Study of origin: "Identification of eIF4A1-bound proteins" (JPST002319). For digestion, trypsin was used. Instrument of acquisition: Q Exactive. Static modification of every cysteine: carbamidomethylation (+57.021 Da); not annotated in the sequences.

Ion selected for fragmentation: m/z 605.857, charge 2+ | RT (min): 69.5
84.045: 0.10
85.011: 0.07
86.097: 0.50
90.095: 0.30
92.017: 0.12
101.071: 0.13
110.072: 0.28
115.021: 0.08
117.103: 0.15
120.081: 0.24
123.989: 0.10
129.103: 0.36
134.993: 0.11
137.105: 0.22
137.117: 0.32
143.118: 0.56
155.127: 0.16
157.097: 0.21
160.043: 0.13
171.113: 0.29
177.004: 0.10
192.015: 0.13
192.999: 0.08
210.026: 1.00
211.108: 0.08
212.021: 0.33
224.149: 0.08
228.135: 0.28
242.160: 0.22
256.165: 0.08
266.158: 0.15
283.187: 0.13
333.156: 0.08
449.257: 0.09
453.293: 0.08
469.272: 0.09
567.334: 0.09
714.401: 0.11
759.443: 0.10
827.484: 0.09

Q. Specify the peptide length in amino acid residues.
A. It contains 11 residues.

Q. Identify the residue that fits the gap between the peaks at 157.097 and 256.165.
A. The two peaks differ by 99.068; this matches valine (V), residue mass 99.068.

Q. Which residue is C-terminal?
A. It is lysine (K).

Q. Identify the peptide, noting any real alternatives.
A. GVVQLFNAVQK[Label:13C(6)15N(2)]
Est. probability: 99%

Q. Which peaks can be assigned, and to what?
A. 84.045 imm. Q-NH3, 86.097 imm. L/I, 101.071 imm. Q, 120.081 imm. F, 129.103 a2, 137.117 y1-H2O, 155.127 y1, 157.097 b2, 256.165 b3, 266.158 y2-NH3, 283.187 y2, 333.156 int FNA, 453.293 y4, 567.334 y5, 714.401 y6, 827.484 y7

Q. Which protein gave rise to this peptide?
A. RRP15-like protein (RRP15, Q9Y3B9), residues 169 to 179.

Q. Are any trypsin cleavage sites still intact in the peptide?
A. No.

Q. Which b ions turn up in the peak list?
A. b2 and b3.

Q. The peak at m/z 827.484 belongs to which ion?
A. m/z 827.484 is y7: the last 7 residues (LFNAVQK), charge 1+.